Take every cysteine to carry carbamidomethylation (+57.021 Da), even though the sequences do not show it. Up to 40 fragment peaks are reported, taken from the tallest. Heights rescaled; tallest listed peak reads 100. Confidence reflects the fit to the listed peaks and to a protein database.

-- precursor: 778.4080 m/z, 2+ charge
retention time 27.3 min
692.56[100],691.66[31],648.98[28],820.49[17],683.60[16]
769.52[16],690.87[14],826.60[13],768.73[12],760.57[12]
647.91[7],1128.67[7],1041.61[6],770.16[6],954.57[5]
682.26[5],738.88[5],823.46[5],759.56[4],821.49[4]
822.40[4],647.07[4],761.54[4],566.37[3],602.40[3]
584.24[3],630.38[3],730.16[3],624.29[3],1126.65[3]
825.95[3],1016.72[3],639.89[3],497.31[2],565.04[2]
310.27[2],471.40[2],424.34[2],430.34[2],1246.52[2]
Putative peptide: SLSGRERPAWPGSR
How sure: long shot
Competing matches: none in contention
Explained peaks: 584.24 [y5-18] | 630.38 [b6] | 691.66 [b13(2+)] | 954.57 [b9]

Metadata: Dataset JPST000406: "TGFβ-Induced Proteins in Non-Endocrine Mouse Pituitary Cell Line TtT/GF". The specimen is from Mus musculus. Experimental condition: strain: TtT/GF; material: cultured cells; silac mix: vehicle (light) and TGFβ (heavy); fraction: fraction 23. Proteins were subjected to digestion with trypsin. Spectrometer: LTQ Orbitrap. Fragment masses are of low resolution, good to about 0.5 m/z.